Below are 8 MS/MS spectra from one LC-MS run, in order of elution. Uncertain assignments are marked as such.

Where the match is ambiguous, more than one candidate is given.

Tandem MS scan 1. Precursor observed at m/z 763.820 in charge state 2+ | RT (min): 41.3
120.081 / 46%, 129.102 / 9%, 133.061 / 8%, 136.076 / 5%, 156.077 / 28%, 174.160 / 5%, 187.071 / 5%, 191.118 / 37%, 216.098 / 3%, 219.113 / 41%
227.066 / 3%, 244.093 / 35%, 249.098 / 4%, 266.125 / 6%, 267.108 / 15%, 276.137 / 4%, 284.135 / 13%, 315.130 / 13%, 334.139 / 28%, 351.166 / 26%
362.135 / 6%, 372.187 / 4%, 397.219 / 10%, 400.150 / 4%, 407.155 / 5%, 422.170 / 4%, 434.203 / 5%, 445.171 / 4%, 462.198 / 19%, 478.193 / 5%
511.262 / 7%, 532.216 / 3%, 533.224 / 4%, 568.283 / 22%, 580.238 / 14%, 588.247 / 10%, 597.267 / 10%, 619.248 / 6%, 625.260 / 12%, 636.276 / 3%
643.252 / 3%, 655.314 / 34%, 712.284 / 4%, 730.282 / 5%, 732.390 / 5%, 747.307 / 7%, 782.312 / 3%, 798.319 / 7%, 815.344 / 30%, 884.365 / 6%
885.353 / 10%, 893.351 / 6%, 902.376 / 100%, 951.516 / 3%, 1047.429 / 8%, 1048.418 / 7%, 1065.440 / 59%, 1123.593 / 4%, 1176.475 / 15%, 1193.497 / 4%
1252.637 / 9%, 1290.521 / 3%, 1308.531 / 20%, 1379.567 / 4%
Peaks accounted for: [(156.077, "y1"), (284.135, "y2"), (397.219, "y3"), (511.262, "y4"), (568.283, "y5"), (655.314, "y6"), (815.344, "y7"), (902.376, "y8"), (1065.440, "y9"), (533.224, "y9^2+"), (1193.497, "y10"), (1308.531, "y11"), (1379.567, "y12"), (219.113, "b2"), (334.139, "b3"), (462.198, "b4"), (625.260, "b5"), (266.125, "y2-18"), (267.108, "y2-17"), (798.319, "y7-17"), (884.365, "y8-18"), (885.353, "y8-17"), (1047.429, "y9-18"), (1048.418, "y9-17"), (1176.475, "y10-17"), (588.247, "y10-18^2+"), (1290.521, "y11-18"), (445.171, "b4-17"), (191.118, "a2"), (434.203, "a4"), (597.267, "a5"), (187.071, "AD internal"), (216.098, "DQ-28 internal"), (244.093, "DQ internal"), (315.130, "ADQ internal"), (372.187, "SGNL internal"), (407.155, "DQY internal"), (478.193, "ADQY internal"), (120.081, "imm F"), (136.076, "imm Y")]
Rank 1: FADQYSC(cam)SGNLQH
Match confidence: 0.99
Molecular formula: C64H91N19O23S | Calculated mass: 1525.6256 Da | From protein: Secreted protein RBT4 (RBT4, Q5AB48) | Precursor neutral mass: 1525.625 Da

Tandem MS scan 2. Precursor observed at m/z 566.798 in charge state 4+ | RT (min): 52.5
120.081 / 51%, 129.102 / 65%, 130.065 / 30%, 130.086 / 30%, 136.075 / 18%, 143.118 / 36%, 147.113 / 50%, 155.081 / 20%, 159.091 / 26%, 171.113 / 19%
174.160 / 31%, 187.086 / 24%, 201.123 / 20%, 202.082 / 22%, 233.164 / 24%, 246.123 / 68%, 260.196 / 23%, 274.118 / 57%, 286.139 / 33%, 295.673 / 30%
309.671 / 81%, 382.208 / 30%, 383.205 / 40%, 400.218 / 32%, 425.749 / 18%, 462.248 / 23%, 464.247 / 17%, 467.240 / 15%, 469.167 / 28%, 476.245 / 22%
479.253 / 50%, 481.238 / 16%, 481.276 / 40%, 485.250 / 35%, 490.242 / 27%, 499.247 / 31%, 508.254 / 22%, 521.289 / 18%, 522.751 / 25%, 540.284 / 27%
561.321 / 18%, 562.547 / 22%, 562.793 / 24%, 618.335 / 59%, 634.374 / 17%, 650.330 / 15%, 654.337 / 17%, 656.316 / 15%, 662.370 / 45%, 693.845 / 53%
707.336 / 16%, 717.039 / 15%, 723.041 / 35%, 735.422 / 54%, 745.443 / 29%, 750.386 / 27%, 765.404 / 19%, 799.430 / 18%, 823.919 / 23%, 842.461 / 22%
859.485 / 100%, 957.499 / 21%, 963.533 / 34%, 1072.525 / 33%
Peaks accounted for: [(147.113, "y1"), (260.196, "y2"), (561.321, "y5"), (662.370, "y6"), (799.430, "y7"), (400.218, "y7^2+"), (957.499, "y9"), (479.253, "y9^2+"), (1072.525, "y10"), (650.330, "y12^2+"), (693.845, "y13^2+"), (750.386, "y14^2+"), (823.919, "y15^2+"), (723.041, "y20^3+"), (155.081, "b2"), (382.208, "b4"), (481.276, "b5"), (618.335, "b6"), (309.671, "b6^2+"), (765.404, "b7"), (383.205, "b7^2+"), (540.284, "b10^2+"), (654.337, "b12^2+"), (129.102, "y1-18"), (130.086, "y1-17"), (464.247, "b5-17"), (143.118, "GL-28 internal"), (171.113, "GL internal"), (201.123, "IS internal"), (202.082, "SN internal"), (286.139, "IDG internal"), (485.250, "HFIS internal"), (120.081, "imm F")]
Rank 1: PGLNVHFISNIDGTHTAETLK
Match confidence: 0.99
Molecular formula: C100H158N28O32 | Calculated mass: 2263.1597 Da | From protein: Glucose-6-phosphate isomerase (PGI1, P83780) | Precursor neutral mass: 2263.163 Da

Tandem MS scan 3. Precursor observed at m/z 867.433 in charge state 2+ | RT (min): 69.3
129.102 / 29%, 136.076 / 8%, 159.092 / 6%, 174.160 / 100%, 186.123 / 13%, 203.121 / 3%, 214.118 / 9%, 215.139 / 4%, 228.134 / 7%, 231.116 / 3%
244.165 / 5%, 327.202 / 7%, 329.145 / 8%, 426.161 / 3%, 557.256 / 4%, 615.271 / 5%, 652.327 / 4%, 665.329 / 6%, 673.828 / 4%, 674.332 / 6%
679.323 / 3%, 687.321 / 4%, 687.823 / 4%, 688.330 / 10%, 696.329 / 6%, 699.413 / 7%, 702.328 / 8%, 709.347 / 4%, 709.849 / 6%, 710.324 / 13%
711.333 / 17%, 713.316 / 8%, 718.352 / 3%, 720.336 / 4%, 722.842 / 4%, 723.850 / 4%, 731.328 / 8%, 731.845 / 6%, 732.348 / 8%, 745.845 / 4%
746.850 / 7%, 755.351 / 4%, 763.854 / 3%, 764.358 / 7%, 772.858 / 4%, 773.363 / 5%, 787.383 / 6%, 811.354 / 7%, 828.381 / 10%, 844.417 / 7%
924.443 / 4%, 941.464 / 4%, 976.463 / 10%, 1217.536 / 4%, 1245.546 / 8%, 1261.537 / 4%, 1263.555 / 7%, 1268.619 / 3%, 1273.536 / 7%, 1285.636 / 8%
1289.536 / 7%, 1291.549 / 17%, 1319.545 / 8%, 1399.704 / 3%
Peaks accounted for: [(214.118, "b2"), (329.145, "b3"), (615.271, "b6"), (828.381, "b8"), (941.464, "b9"), (811.354, "b8-17"), (924.443, "b9-17"), (186.123, "a2")]
Rank 1: NVDANTNVLLDSGTTIS
Match confidence: 0.80
Runners-up: none of these - 0.20
Precursor neutral mass: 1732.851 Da

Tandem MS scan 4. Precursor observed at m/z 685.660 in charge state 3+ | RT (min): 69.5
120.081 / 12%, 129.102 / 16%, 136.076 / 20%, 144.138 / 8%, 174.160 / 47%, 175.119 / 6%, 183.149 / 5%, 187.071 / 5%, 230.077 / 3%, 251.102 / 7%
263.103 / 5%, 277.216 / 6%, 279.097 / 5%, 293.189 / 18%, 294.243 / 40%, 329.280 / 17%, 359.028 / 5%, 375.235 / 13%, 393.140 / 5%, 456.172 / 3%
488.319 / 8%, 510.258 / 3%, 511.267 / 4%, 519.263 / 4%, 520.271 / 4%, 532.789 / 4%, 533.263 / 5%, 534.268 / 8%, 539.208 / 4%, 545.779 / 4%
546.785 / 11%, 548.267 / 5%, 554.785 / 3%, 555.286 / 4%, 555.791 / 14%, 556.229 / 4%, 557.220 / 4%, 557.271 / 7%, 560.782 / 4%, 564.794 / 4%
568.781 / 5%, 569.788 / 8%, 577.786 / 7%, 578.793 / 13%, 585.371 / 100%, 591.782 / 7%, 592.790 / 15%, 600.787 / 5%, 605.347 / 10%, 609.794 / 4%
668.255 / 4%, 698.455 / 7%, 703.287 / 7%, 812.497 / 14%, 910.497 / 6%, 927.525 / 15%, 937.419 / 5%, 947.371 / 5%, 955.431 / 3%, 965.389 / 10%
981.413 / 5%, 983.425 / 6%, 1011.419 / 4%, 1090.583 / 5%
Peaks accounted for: [(175.119, "y1"), (375.235, "y3"), (488.319, "y4"), (585.371, "y5"), (293.189, "y5^2+"), (698.455, "y6"), (812.497, "y7"), (927.525, "y8"), (1090.583, "y9"), (703.287, "b7"), (965.389, "b9"), (910.497, "y8-17"), (456.172, "b5-17"), (557.220, "b6-17"), (947.371, "b9-18"), (187.071, "GE internal"), (230.077, "DN internal"), (251.102, "DY-28 internal"), (263.103, "FD internal"), (279.097, "DY internal"), (393.140, "YDN internal"), (120.081, "imm F"), (136.076, "imm Y")]
Rank 1: QSGEATEFDYDNLPISLR
Match confidence: 0.99
Molecular formula: C89H135N23O33 | Calculated mass: 2053.9593 Da | From protein: Secreted aspartic protease 5 (SAP5, P43094) | Precursor neutral mass: 2053.958 Da

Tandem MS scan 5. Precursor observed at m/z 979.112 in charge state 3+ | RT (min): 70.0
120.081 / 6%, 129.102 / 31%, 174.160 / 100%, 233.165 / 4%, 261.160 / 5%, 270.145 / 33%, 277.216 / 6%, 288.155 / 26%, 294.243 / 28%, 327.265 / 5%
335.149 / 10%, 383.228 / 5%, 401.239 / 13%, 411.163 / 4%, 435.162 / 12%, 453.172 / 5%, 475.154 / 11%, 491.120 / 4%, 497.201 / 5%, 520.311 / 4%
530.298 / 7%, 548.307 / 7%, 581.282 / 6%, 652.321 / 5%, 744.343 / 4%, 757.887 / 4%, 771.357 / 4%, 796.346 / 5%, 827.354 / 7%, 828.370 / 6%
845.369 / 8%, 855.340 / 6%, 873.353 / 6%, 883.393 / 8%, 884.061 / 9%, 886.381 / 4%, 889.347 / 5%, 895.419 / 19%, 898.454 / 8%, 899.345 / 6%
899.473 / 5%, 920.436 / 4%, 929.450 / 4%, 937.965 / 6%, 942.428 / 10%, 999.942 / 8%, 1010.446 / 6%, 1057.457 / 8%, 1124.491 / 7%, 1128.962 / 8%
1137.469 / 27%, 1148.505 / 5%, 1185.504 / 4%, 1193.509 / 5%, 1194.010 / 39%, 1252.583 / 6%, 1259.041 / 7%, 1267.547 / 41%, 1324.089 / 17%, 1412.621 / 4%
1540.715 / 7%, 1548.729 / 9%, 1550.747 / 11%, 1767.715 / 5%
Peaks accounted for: [(581.282, "y4"), (652.321, "y5"), (895.419, "y7"), (1010.446, "y8"), (1124.491, "y9"), (1252.583, "y10"), (1412.621, "y11"), (1540.715, "y12"), (828.370, "y13^2+"), (942.428, "y15^2+"), (999.942, "y16^2+"), (1057.457, "y17^2+"), (1137.469, "y18^2+"), (1194.010, "y19^2+"), (1267.547, "y20^2+"), (1324.089, "y21^2+"), (288.155, "b3"), (401.239, "b4"), (548.307, "b5"), (1128.962, "y18-17^2+"), (1185.504, "y19-17^2+"), (1259.041, "y20-17^2+"), (270.145, "b3-18"), (383.228, "b4-18"), (530.298, "b5-18"), (520.311, "a5"), (233.165, "LF-28 internal"), (261.160, "LF internal"), (120.081, "imm F")]
Rank 1: SSILFLC(cam)DDLDDKC(cam)KNDGWAGYWR with an M+1 precursor
Match confidence: 0.99
Molecular formula: C129H188N34O41S2 | Calculated mass: 2933.3113 Da | From protein: pH-regulated antigen PRA1 (PRA1, P87020) | Precursor neutral mass: 2934.314 Da (M+1 peak)

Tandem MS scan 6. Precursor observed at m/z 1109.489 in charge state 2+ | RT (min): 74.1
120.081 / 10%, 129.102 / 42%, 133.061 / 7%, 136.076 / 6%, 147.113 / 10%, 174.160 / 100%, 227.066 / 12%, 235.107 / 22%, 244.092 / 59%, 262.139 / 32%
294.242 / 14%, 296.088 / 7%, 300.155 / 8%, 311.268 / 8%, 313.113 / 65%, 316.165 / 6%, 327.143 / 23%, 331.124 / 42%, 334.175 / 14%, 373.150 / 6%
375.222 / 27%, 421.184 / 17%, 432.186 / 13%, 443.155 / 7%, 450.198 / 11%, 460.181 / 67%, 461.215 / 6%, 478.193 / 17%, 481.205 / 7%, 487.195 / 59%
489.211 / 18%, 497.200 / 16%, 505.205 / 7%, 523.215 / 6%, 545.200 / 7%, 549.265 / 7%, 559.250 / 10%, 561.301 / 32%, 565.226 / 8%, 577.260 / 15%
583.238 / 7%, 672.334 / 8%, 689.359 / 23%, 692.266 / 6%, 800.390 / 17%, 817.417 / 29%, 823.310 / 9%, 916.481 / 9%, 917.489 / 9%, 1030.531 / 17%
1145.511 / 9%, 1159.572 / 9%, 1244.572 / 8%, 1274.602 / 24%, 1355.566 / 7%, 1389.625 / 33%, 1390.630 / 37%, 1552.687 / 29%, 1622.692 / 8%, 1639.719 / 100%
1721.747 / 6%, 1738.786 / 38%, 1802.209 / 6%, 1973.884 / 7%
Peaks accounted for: [(147.113, "y1"), (262.139, "y2"), (375.222, "y3"), (561.301, "y4"), (689.359, "y5"), (817.417, "y6"), (916.481, "y7"), (1030.531, "y8"), (1159.572, "y9"), (1274.602, "y10"), (1389.625, "y11"), (1552.687, "y12"), (1639.719, "y13"), (1738.786, "y14"), (244.092, "b2"), (331.124, "b3"), (478.193, "b4"), (577.260, "b5"), (129.102, "y1-18"), (672.334, "y5-17"), (800.390, "y6-17"), (1622.692, "y13-17"), (1721.747, "y14-17"), (227.066, "b2-17"), (313.113, "b3-18"), (460.181, "b4-18"), (559.250, "b5-18"), (450.198, "a4"), (549.265, "a5"), (235.107, "SF internal"), (316.165, "SFV-18 internal"), (334.175, "SFV internal"), (120.081, "imm F"), (136.076, "imm Y"), (917.489, "y7 iso1"), (1390.630, "y11 iso1")]
Rank 1: DQSFVSYDDENVQQWLDK with an M+2 precursor
Match confidence: 0.90
Molecular formula: C97H138N24O36 | Calculated mass: 2214.9706 Da | From protein: Proteasome subunit alpha type (PRE5, A0A1D8PRH6) | Precursor neutral mass: 2216.963 Da (M+2 peak)

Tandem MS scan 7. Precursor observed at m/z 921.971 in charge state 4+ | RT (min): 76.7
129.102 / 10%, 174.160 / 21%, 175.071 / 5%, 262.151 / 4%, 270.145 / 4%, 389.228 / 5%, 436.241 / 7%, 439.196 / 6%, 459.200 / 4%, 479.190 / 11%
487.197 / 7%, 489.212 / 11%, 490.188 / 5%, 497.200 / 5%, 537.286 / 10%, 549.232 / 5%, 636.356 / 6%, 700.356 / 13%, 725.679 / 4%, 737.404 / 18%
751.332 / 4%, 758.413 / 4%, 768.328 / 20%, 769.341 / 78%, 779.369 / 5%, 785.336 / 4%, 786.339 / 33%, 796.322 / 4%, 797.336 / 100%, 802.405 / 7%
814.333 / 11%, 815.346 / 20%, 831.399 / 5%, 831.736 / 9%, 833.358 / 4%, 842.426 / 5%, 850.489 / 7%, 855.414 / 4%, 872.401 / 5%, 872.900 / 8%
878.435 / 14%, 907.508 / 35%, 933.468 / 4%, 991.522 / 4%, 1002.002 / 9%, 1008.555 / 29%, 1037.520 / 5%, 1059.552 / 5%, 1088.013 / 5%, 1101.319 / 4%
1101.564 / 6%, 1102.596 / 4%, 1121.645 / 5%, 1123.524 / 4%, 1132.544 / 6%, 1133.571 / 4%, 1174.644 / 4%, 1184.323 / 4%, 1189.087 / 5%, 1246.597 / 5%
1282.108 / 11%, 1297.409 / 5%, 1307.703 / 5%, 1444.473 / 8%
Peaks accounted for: [(436.241, "y4"), (537.286, "y5"), (636.356, "y6"), (737.404, "y7"), (850.489, "y8"), (907.508, "y9"), (1008.555, "y10"), (1121.645, "y11"), (1307.703, "y13"), (175.071, "b2"), (490.188, "b5"), (1132.544, "b22^2+"), (1189.087, "b23^2+"), (1246.597, "b24^2+"), (831.399, "b24^3+"), (1282.108, "b25^2+"), (129.102, "y1-18"), (991.522, "y10-17"), (1088.013, "b21-18^2+"), (831.736, "b24^3+ iso1")]
Rank 1: SSSNNPIVFALPHHMDSLTGSALDALTGITVTSTTK with an M+1 precursor
Match confidence: 0.90
Molecular formula: C159H259N43O55S | Calculated mass: 3682.8512 Da | From protein: Glucan endo-1,3-beta-D-glucosidase 1 (ENG1, Q5AIR7) | Precursor neutral mass: 3683.855 Da (M+1 peak)

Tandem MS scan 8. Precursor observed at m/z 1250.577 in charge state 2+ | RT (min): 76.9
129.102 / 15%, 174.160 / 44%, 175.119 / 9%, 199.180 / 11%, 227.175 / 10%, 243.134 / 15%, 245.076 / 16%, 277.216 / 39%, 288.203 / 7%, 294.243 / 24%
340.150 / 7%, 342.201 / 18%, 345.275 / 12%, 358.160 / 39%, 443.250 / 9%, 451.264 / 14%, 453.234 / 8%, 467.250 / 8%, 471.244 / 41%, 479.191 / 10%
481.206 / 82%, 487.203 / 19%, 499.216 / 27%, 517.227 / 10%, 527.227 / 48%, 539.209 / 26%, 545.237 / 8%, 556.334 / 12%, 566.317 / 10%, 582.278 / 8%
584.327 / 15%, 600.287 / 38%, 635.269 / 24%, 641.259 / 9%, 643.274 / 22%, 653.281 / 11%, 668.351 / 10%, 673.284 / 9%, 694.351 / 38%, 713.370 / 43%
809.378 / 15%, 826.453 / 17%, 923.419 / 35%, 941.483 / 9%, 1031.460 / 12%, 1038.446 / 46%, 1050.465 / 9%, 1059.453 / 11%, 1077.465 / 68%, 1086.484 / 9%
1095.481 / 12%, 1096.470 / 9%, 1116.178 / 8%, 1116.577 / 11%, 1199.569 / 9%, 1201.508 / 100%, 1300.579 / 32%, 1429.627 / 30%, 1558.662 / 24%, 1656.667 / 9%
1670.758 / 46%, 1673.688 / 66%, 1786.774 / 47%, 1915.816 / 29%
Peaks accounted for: [(175.119, "y1"), (288.203, "y2"), (451.264, "y3"), (694.351, "y6"), (809.378, "y7"), (923.419, "y8"), (1038.446, "y9"), (1201.508, "y10"), (1300.579, "y11"), (1429.627, "y12"), (1558.662, "y13"), (1673.688, "y14"), (1786.774, "y15"), (1915.816, "y16"), (227.175, "b2"), (342.201, "b3"), (471.244, "b4"), (584.327, "b5"), (713.370, "b6"), (826.453, "b7"), (941.483, "b8"), (1199.569, "b10"), (1656.667, "y14-17"), (453.234, "b4-18"), (566.317, "b5-18"), (199.180, "a2"), (443.250, "a4"), (556.334, "a5"), (243.134, "EL internal"), (245.076, "DE internal"), (340.150, "LDE-18 internal"), (358.160, "LDE internal"), (487.203, "DELE internal")]
Rank 1: LLDELEIDEEVYDNDGGEYLR with an M+1 precursor
Match confidence: 0.99
Molecular formula: C108H163N25O43 | Calculated mass: 2498.1337 Da | From protein: Proteasome subunit beta (PRE4, A0A1D8PNC8) | Precursor neutral mass: 2499.139 Da (M+1 peak)

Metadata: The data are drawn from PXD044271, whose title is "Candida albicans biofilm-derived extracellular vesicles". The analysed material came from Candida albicans. Sample conditions: strain: SC5314; material: biofilm-derived extracellular vesicles; medium: RPMI 1640 with HEPES; time: 48 h biofilm growth. The peptides come from proteins digested with trypsin. Note that the instrument was Q Exactive HF.